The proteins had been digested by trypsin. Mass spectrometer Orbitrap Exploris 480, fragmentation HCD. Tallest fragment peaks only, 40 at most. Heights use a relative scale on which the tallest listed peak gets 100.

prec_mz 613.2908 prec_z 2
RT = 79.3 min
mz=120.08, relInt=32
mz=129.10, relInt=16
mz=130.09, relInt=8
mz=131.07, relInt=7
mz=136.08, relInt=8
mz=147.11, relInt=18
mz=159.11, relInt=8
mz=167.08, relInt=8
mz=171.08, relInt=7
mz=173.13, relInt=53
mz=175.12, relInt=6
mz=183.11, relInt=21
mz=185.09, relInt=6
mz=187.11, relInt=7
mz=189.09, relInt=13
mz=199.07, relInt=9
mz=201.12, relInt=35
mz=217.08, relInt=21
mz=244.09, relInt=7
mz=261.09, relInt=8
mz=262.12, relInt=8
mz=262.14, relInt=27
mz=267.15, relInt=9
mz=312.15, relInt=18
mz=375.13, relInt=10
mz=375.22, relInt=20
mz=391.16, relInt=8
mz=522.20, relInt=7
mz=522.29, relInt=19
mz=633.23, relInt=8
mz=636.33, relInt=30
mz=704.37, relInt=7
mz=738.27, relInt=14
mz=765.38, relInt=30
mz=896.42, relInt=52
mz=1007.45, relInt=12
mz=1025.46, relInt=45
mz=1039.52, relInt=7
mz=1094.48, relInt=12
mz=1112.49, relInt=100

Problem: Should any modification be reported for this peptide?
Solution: None to report.

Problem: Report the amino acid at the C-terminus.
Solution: Lysine (K)

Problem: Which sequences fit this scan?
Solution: ISEMENFLDK (almost certain, 99%)

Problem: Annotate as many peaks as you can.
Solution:
120.08,imm(F)
129.10,y1-H2O+
130.09,y1-NH3+
147.11,y1+
173.13,a2+
183.11,b2-H2O+
189.09,int(SE-CO)
199.07,int(SE-H2O)
201.12,b2+
217.08,int(SE)
244.09,int(EN)
261.09,int(EM)
262.12,int(NF)
262.14,y2+
312.15,b3-H2O+
375.13,int(MEN)
375.22,y3+
391.16,int(ENF)
522.20,int(MENF)
522.29,y4+
636.33,y5+
765.38,y6+
896.42,y7+
1007.45,y8-H2O+
1025.46,y8+
1094.48,y9-H2O+
1112.49,y9+

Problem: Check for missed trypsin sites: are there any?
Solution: Zero.

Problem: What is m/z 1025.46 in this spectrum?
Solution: m/z 1025.46 is assigned as y8+, that is, the last 8 residues (EMENFLDK), charge 1+.

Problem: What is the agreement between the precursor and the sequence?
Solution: Computed m/z 613.2921, giving -2.1 ppm error.

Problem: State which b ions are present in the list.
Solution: b2.